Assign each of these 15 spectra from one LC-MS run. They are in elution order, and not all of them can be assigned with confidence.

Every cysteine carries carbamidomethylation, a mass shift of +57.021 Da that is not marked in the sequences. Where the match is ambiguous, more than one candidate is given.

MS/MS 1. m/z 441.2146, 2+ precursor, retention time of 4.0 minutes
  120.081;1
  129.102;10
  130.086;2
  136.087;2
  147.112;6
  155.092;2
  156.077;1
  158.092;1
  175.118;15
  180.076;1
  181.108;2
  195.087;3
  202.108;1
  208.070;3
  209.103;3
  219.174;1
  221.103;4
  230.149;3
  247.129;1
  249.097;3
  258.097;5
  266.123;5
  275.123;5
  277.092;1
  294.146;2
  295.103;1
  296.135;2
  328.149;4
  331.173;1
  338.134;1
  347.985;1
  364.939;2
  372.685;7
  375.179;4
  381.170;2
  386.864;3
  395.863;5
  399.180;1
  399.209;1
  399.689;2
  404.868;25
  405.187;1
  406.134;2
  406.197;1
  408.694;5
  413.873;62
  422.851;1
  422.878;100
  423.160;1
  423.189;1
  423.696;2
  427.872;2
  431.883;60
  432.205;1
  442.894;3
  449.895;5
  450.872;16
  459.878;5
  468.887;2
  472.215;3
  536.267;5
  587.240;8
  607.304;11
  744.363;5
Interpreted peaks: 175.118 [y1 +R], 399.209 [y3 +SH], 536.267 [y4 +H], 607.304 [y5 +A], 744.363 [y6 +H], 372.685 [y6^2], 275.123 [b2 +HH], 158.092 [y1-NH3], 328.149 [b3-H2O], 247.129 [a2], 432.205 [precursor-H2O^2]
Match: HHAHSHR
Estimated probability: 85%
Precursor mass error: -2.1 ppm
Explained intensity: 13%

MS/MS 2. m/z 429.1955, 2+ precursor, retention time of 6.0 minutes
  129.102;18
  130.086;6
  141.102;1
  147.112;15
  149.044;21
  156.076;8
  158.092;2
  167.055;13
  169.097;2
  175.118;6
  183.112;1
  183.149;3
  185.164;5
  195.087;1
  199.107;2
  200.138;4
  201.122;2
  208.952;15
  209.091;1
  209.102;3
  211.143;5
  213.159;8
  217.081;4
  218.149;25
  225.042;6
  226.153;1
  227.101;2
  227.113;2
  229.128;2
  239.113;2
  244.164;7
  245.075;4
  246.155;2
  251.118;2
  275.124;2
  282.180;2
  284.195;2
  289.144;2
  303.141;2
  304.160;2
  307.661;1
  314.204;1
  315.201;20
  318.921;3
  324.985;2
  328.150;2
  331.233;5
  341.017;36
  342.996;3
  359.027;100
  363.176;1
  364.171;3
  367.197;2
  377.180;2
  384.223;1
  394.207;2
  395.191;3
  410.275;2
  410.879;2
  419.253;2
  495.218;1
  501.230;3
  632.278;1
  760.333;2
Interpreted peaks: 147.112 [y1 +K], 244.164 [y2 +P], 760.333 [y6], 227.101 [b2 +PE], 129.102 [y1-H2O], 130.086 [y1-NH3], 226.153 [y2-H2O], 209.091 [b2-H2O], 199.107 [a2], 328.150 [a3]
Match: PEEEEPK
Estimated probability: 50%

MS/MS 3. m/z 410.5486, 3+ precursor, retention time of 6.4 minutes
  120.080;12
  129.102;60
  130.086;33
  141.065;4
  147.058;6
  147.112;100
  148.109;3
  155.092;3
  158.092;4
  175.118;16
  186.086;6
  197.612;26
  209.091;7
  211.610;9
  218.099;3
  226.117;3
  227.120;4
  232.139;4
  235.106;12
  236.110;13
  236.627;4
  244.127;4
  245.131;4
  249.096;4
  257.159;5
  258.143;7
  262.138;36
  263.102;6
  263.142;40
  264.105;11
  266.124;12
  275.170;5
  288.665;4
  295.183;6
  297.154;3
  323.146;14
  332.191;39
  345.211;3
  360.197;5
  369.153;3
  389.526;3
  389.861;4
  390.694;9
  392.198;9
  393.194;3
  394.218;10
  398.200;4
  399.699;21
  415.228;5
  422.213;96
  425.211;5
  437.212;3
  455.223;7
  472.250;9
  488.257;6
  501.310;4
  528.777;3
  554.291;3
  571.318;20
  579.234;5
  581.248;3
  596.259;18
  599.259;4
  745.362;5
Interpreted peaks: none made
Match: not identified

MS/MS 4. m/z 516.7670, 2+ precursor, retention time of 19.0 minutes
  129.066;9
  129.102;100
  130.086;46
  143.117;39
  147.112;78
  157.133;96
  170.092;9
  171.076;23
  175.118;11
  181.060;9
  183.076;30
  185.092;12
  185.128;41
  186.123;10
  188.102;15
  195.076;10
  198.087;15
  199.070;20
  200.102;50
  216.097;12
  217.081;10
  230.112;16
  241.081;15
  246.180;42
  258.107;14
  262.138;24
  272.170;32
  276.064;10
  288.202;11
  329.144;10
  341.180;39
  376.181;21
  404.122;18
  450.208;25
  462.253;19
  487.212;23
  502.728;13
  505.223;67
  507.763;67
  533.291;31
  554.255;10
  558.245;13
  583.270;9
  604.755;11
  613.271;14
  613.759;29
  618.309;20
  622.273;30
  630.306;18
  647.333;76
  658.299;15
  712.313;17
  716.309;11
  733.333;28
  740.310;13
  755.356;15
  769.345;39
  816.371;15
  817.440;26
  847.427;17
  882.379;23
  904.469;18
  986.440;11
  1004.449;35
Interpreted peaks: 147.112 [y1 +K], 246.180 [y2 +V], 462.253 [y4 +SE], 533.291 [y5 +A], 647.333 [y6 +N], 817.440 [y8 +GI], 904.469 [y9 +S], 216.097 [b2 +QS], 129.102 [y1-H2O], 130.086 [y1-NH3], 630.306 [y6-NH3], 198.087 [b2-H2O], 199.070 [b2-NH3], 554.255 [b6-NH3], 769.345 [b8-H2O], 188.102 [a2], 507.763 [precursor-H2O^2]
Match: QSGINASEVK
Estimated probability: 99%
Precursor mass error: -5.1 ppm
Explained intensity: 38%

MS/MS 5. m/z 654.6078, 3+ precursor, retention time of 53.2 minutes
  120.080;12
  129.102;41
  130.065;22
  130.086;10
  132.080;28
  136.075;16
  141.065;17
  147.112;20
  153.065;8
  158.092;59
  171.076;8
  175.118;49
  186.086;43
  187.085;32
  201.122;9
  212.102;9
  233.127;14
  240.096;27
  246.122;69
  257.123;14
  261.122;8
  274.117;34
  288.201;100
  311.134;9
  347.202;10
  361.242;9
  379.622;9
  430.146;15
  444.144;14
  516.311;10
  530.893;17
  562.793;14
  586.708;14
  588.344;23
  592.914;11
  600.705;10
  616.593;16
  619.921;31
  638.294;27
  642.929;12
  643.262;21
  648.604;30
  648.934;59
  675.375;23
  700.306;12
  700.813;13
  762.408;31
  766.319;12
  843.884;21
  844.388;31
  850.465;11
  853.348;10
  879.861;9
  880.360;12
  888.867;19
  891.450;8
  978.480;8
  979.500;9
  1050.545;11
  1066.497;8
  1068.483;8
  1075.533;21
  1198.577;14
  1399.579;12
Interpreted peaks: 175.118 [y1 +R], 347.202 [y3 +TA], 588.344 [y6 +GAI], 675.375 [y7 +S], 762.408 [y8 +S], 891.450 [y9 +E], 978.480 [y10 +S], 1075.533 [y11 +P], 853.348 [y16^2], 888.867 [y17^2 +A], 592.914 [y17^3], 616.593 [y18^3 +A], 186.086 [b2 +NA], 257.123 [b3 +A], 879.861 [y17-H2O^2], 880.360 [y17-NH3^2], 240.096 [b3-NH3], 158.092 [a2], 648.604 [precursor-H2O^3], 648.934 [precursor-NH3^3], 120.080 [imm. F]
Match: NAADNFSEPSESSGAITAR with a calcium ion in place of two protons (+37.947 Da) (unlocalised)
Estimated probability: 90%

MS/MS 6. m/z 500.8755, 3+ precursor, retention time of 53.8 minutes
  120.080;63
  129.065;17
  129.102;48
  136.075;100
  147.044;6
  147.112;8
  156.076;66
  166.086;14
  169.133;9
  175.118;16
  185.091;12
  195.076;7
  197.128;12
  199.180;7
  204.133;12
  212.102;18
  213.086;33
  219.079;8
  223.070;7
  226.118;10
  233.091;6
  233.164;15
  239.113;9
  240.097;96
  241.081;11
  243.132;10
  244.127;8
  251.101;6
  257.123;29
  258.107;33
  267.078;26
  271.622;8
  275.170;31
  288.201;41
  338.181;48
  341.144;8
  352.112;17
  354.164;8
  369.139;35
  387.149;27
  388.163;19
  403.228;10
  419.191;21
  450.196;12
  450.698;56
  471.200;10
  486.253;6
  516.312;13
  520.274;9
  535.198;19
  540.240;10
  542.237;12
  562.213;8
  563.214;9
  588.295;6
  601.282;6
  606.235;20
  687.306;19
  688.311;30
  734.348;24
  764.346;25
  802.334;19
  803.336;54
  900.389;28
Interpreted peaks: 156.076 [y1 +H], 257.123 [y2 +T], 129.065 [y2^2], 388.163 [y3 +M], 535.198 [y4 +M[+15.9949]], 606.235 [y5 +A], 369.139 [y6^2 +M], 520.274 [b4], 764.346 [b6 +ED], 239.113 [y2-H2O], 471.200 [y4-CH4SO], 542.237 [y5-CH4SO], 251.101 [a2], 486.253 [internal DKIE], 136.075 [imm. Y]
Match: YDKIEDMAM[+15.9949]MTH
Estimated probability: 90%
Not ruled out: YDKIEDMAMM[+15.9949]TH 5%
Precursor mass error: -3.2 ppm
Explained intensity: 27%

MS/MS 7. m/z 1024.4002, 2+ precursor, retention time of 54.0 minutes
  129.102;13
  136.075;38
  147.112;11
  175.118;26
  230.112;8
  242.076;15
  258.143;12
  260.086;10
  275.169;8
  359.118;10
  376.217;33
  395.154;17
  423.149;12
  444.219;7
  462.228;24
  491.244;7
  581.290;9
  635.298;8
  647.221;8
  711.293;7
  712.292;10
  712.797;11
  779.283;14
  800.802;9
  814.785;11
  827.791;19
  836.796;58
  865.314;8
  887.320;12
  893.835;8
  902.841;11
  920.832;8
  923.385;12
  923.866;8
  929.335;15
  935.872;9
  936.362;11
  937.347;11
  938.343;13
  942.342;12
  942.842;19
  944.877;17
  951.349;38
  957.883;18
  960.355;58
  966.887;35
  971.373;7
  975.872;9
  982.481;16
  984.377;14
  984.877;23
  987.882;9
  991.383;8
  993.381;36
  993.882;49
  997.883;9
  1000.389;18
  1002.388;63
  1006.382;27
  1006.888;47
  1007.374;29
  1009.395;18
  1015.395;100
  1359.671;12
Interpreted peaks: 147.112 [y1 +K], 275.169 [y2 +Q], 376.217 [y3 +T], 491.244 [y4 +D], 635.298 [y6 +GS], 966.887 [y18^2], 260.086 [b3 +DSG], 423.149 [b4 +Y], 129.102 [y1-H2O], 258.143 [y2-NH3], 957.883 [y18-H2O^2], 242.076 [b3-H2O], 395.154 [a4], 1015.395 [precursor-H2O^2], 136.075 [imm. Y]
Match: DSGYYSLTAENSSGSDTQK with a calcium ion in place of two protons (+37.947 Da) (unlocalised)
Estimated probability: 90%

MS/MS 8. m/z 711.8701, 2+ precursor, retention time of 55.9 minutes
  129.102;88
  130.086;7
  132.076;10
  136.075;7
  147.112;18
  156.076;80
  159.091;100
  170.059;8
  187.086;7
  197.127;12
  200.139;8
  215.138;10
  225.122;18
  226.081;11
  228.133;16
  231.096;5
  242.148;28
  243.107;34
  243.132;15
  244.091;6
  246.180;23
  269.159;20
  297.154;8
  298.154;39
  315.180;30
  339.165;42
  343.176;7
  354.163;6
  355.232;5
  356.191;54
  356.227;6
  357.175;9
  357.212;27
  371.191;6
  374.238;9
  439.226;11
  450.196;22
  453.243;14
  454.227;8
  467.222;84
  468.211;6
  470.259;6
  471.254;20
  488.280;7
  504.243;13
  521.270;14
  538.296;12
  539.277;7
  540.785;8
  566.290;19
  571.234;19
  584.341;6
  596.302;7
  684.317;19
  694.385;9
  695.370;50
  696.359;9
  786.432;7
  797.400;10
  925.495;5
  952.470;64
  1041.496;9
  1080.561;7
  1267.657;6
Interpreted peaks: 156.076 [y1 +H], 269.159 [y2 +L], 952.470 [y8], 1080.561 [y9 +K], 540.785 [y9^2], 343.176 [b3 +GVW], 1041.496 [b9], 1267.657 [b11 +IL], 129.102 [a2], 315.180 [a3], 339.165 [internal NEI-H2O], 357.175 [internal NEI], 470.259 [internal NEIL], 571.234 [internal PETNE], 684.317 [internal PETNEI], 159.091 [imm. W]
Match: GVWKPETNEILH
Estimated probability: 60%

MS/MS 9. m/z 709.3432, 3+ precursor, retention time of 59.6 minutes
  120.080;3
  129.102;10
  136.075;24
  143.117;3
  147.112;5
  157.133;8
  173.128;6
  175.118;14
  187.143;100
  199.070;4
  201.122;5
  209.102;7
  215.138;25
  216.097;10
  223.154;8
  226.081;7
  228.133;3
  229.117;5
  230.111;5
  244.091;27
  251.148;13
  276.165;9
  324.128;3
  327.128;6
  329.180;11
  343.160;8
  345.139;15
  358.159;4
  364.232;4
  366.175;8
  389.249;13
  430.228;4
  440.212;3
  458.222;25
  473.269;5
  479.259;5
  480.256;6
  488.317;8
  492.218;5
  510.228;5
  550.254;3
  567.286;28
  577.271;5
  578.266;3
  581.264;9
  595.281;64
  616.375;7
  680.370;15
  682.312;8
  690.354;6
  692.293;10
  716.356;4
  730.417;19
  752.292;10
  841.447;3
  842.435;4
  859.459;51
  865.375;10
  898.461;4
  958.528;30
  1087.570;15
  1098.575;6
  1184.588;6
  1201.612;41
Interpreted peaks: 147.112 [y1 +K], 473.269 [y5], 716.356 [y7 +EN], 898.461 [y9 +T[-18.0106]V], 1098.575 [y11 +SL], 752.292 [b8], 865.375 [b9 +I], 129.102 [y1-H2O], 228.133 [y5-H2O^2], 136.075 [imm. Y]
Match: NAAHEDGGIYSLT[-18.0106]VENPAGTK
Estimated probability: 25%
Not ruled out: NAAHEDGGIYS[-18.0106]LTVENPAGTK 10%

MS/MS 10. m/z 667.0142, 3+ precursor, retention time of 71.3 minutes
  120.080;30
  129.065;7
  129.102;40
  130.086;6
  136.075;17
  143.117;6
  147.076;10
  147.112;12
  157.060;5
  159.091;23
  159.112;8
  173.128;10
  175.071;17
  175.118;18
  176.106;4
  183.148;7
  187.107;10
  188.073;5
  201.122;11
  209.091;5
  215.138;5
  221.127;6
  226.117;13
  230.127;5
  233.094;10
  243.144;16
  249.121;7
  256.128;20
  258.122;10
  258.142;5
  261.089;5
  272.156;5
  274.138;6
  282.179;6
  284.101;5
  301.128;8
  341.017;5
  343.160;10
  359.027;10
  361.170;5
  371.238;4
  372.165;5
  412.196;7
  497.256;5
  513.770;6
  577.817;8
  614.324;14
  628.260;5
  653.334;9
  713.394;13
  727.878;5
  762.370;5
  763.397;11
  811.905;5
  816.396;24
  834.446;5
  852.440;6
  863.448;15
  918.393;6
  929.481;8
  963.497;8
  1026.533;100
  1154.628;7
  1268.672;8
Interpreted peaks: 175.118 [y1 +R], 371.238 [y3 +PV], 653.334 [y7], 816.396 [y8 +Y], 929.481 [y9 +I], 1026.533 [y10 +P], 513.770 [y10^2], 1154.628 [y11 +K], 577.817 [y11^2], 1268.672 [y12 +N], 727.878 [y13^2 +W], 763.397 [y14^2 +A], 175.071 [b2 +SS], 274.138 [b3 +V], 361.170 [b4 +S], 157.060 [b2-H2O], 256.128 [b3-H2O], 343.160 [b4-H2O], 147.076 [a2], 129.065 [internal GA], 159.112 [internal SV-CO], 173.128 [internal SL-CO], 187.107 [internal SV], 201.122 [internal SL], 226.117 [internal GAP], 230.127 [internal AW-CO], 243.144 [internal NK], 258.122 [internal AW], 301.128 [internal WN], 372.165 [internal AWN], 136.075 [imm. Y], 159.091 [imm. W]
Match: SSVSLAWNKPIYD[-18.0106]GGAPVR
Estimated probability: 85%
Precursor mass error: -5.8 ppm
Explained intensity: 60%

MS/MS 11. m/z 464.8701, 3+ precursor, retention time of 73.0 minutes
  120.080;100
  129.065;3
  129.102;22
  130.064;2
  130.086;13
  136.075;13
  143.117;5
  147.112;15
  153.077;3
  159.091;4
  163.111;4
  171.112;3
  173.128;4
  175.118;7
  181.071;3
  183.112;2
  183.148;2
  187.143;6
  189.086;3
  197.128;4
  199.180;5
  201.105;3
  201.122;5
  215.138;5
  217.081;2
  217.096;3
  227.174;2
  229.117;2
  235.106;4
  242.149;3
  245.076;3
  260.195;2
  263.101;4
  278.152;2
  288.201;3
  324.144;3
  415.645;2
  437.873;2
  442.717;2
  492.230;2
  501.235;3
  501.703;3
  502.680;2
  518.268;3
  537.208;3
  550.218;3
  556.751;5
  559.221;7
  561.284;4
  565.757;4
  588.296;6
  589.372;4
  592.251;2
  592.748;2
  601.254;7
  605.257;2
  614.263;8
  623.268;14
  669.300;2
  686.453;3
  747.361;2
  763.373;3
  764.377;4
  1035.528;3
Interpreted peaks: 147.112 [y1 +K], 260.195 [y2 +L], 501.235 [y9^2], 565.757 [y10^2 +E], 623.268 [y11^2 +D], 263.101 [b2 +FD], 592.251 [b5 +EVT], 129.102 [y1-H2O], 130.086 [y1-NH3], 492.230 [y9-H2O^2], 556.751 [y10-H2O^2], 614.263 [y11-H2O^2], 235.106 [a2], 173.128 [internal VT-CO], 183.112 [internal VT-H2O], 187.143 [internal TL-CO], 197.128 [internal TL-H2O], 201.122 [internal VT], 215.138 [internal TL], 217.081 [internal DE-CO], 229.117 [internal EV], 245.076 [internal DE], 120.080 [imm. F]
Match: FDEVTAEAMTLK plus a calcium ion in place of two protons (+37.947 Da), site not determined
Estimated probability: 90%

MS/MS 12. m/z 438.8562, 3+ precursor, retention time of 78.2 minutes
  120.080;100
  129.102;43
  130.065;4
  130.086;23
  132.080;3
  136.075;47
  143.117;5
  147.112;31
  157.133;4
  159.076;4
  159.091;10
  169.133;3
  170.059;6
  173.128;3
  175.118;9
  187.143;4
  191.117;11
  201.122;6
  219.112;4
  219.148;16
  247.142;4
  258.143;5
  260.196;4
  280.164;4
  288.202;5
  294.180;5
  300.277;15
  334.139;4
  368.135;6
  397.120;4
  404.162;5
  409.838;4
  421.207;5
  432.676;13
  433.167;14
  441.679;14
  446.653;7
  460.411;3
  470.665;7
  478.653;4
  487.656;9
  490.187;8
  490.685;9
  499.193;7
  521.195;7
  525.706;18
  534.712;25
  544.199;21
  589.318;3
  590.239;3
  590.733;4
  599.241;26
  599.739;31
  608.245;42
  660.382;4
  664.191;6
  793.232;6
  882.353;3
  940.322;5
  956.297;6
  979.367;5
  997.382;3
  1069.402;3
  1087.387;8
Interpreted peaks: 147.112 [y1 +K], 260.196 [y2 +I], 882.353 [y6], 441.679 [y6^2], 997.382 [y7 +D], 499.193 [y7^2], 534.712 [y8^2 +A], 608.245 [y9^2 +F], 247.142 [b2 +VF], 129.102 [y1-H2O], 130.086 [y1-NH3], 432.676 [y6-H2O^2], 433.167 [y6-NH3^2], 979.367 [y7-H2O], 490.187 [y7-H2O^2], 490.685 [y7-NH3^2], 525.706 [y8-H2O^2], 599.241 [y9-H2O^2], 219.148 [a2], 191.117 [internal FA-CO], 219.112 [internal FA], 334.139 [internal FAD], 120.080 [imm. F], 136.075 [imm. Y], 599.739 [y9-H2O^2 isotope]
Match: VFADYEEYIK and a calcium ion in place of two protons (+37.947 Da), position not fixed by the fragments
Estimated probability: 90%

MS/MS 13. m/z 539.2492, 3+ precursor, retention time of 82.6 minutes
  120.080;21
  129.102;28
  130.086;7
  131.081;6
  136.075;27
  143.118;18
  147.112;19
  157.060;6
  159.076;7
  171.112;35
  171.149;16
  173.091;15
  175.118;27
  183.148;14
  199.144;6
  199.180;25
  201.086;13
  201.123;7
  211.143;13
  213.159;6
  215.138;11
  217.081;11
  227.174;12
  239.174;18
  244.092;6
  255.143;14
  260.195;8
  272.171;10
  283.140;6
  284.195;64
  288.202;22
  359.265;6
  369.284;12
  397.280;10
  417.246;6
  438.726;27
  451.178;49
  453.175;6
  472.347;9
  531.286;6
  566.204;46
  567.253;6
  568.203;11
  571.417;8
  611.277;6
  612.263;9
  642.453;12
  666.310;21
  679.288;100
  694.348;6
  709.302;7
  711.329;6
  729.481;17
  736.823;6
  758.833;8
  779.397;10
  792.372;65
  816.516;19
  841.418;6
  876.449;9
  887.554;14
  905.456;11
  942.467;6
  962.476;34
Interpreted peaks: 175.118 [y1 +R], 288.202 [y2 +I], 417.246 [y3 +E], 709.302 [y12^2], 758.833 [y13^2 +V], 199.144 [b2 +VV], 453.175 [b4 +E[+37.9559]S], 566.204 [b5-H2O], 171.149 [a2]
Match: VVESMQSTLDAEIR plus a potassium ion in place of a proton (+37.956 Da), site not determined
Estimated probability: 40%

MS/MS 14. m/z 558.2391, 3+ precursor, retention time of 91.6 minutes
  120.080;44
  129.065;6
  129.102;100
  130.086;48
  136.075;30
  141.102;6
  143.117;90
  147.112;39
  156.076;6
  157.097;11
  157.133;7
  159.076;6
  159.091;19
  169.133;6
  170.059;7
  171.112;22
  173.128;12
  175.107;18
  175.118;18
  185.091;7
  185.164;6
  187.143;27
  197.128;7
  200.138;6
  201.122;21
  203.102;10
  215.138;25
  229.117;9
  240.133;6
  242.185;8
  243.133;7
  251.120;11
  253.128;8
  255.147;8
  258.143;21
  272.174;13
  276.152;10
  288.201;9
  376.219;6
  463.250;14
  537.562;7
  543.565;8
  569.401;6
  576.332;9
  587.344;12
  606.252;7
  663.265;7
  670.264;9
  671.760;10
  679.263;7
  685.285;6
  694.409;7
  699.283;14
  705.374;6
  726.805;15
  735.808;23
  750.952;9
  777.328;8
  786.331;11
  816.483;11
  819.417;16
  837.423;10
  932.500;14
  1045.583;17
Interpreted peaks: 147.112 [y1 +K], 276.152 [y2 +E], 679.263 [y11^2], 735.808 [y12^2 +L], 786.331 [y13^2 +T], 203.102 [b2 +TT], 129.102 [y1-H2O], 130.086 [y1-NH3], 258.143 [y2-H2O], 670.264 [y11-H2O^2], 726.805 [y12-H2O^2], 777.328 [y13-H2O^2], 185.091 [b2-H2O], 175.107 [a2]
Match: TTLEELLEEDGEEK with a calcium ion in place of two protons (+37.947 Da) (unlocalised)
Estimated probability: 40%

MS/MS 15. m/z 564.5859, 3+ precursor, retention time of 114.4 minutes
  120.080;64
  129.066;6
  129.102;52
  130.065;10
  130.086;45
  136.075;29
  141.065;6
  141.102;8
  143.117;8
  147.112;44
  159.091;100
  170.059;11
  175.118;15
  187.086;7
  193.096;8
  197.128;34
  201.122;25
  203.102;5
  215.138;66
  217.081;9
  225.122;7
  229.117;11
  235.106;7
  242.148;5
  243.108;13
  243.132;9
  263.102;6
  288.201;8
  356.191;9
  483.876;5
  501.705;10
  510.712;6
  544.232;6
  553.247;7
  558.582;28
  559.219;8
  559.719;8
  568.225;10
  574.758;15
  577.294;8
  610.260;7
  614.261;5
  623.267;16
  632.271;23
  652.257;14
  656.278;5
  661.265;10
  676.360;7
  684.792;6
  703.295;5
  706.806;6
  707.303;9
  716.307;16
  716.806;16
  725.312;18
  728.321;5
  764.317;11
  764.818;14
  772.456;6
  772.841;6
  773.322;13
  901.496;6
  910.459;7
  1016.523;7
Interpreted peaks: none made
Match: no reliable match

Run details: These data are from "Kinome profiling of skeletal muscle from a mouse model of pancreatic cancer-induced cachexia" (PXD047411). Material from Mus musculus was analysed. The study examines how pancreatic cancer-induced cachexia changes the active kinome of skeletal muscle. Mice received orthotopic pancreatic cancer cells or a sham surgery. Quadriceps muscle was collected when tumour-bearing mice showed cachexia and was profiled by kinase inhibitor bead enrichment and LC-MS/MS. Sample conditions: strain: C57BL/6J; material: quadriceps muscle; extract: multiplexed kinase inhibitor bead enrichment. Proteins were proteolysed with trypsin. MS/MS on Q Exactive HF, fragmentation by HCD.